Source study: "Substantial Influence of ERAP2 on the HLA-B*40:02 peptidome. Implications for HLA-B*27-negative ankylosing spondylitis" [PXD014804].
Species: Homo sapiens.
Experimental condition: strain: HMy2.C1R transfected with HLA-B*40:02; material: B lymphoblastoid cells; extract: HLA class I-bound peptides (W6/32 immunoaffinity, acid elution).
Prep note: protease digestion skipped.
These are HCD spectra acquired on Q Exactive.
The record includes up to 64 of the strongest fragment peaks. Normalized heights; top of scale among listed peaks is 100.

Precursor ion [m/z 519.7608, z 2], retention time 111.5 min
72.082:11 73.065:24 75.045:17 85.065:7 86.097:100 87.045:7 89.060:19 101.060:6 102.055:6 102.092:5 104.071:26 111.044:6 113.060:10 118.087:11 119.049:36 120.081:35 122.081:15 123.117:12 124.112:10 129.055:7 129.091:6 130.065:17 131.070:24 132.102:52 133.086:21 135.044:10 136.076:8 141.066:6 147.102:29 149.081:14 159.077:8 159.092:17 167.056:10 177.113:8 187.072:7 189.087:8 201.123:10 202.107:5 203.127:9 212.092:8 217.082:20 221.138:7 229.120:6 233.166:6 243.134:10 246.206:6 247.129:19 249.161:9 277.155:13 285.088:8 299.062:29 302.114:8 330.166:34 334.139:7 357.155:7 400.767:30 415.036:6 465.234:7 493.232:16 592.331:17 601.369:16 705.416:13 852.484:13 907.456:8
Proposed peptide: SEIYIWDL
Est. probability: 0.98
Modified residues: none
Molecular formula: C50H71N9O15
Theoretical neutral mass: 1037.5070 Da
Mass error: +0.1 ppm
Source protein: Protein transport protein Sec31A (SEC31A, O94979)
Protein positions: 145-152
Order not shown by the fragments: S1-E2, I5-W6
Assigned peaks: y1 (132.102), y2 (247.129), b2 (217.082), b3 (330.166), b4 (493.232), y2-H2O (229.120), a2 (189.087), a4 (465.234), imm L/I (86.097), imm E (102.055), imm Y (136.076), imm W (159.092)